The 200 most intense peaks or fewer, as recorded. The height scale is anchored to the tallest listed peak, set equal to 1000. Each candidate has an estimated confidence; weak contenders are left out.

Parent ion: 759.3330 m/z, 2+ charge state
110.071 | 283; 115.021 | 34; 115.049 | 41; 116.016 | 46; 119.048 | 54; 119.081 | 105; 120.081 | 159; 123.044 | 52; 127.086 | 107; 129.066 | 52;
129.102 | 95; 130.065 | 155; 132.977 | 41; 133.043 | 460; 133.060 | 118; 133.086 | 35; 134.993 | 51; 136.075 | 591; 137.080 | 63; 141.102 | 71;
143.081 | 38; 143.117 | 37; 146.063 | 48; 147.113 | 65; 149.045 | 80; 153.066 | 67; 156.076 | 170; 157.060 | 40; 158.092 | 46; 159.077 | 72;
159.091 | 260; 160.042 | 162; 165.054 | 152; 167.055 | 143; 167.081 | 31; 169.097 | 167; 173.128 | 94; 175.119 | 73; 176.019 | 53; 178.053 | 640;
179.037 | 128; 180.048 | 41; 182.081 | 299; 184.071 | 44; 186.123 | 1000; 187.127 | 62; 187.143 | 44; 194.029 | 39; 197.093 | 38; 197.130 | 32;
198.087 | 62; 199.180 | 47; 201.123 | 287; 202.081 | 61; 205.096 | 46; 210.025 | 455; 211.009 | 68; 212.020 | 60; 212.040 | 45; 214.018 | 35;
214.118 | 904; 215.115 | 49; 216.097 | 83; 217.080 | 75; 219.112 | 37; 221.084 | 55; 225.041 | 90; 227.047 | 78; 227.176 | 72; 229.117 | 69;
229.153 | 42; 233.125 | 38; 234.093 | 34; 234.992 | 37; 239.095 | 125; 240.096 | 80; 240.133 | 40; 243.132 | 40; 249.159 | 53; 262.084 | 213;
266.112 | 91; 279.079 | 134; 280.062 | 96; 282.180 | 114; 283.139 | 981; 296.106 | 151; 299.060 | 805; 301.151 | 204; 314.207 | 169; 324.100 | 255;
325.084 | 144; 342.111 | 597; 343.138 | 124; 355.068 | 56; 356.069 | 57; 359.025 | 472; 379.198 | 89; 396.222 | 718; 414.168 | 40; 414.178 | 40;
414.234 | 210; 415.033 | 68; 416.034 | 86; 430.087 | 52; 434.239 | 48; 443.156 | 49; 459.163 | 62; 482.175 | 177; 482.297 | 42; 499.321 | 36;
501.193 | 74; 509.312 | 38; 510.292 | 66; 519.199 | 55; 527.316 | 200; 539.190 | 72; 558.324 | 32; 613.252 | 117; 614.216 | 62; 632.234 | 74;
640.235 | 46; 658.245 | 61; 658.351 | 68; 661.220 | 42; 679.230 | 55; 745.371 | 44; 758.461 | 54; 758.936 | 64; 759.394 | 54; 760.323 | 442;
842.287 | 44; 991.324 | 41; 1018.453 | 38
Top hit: NVSLIMSDTGGTC(cam)Y (prob. 99%)
Error: -1.5 ppm | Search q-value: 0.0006 | Protein: Immunoglobulin heavy constant mu (Ighm, P01872) | Residues: 441-454 | Species: Mus musculus | Measured neutral mass: 1516.651 Da | Termini: one end was not made by the enzyme | Stretches of unproven order: N1-V2, S7-D8, T9-G11
Annotated peaks: 133.043 (immonium C(cam)), 136.075 (immonium Y), 137.080 (immonium Y isotope), 182.081 (y1), 186.123 (a2), 187.127 (a2 isotope), 197.093 (b2-NH3), 198.087 (TGG-H2O internal), 214.118 (b2), 216.097 (TGG internal), 283.139 (b3-H2O), 301.151 (b3), 314.207 (SLI internal), 324.100 (y2-H2O), 342.111 (y2), 396.222 (b4-H2O), 414.234 (b4), 443.156 (y3), 482.175 (y4-H2O), 499.321 (a5), 509.312 (b5-H2O), 510.292 (b5-NH3), 527.316 (b5), 539.190 (y5-H2O), 640.235 (y6-H2O), 658.245 (y6), 658.351 (b6), 842.287 (y8-H2O)

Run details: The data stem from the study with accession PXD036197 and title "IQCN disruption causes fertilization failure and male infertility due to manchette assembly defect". organism=Mus musculus. The study examines how loss of the IQ-motif protein IQCN causes sperm head defects and fertilization failure. Calmodulin was immunoprecipitated from testes of wild-type and Iqcn knockout mice (two per group) and co-precipitated proteins were quantified label-free by LC-MS to find calmodulin-binding proteins altered by IQCN loss. Conditions of this sample: strain: C57BL/6J; material: testis; time: 8 weeks of age; extract: calmodulin immunoprecipitation eluate. The protease used was trypsin. These spectra were measured on Q Exactive HF. Where isotope peaks gave a fragment's charge, it was converted to its singly charged m/z.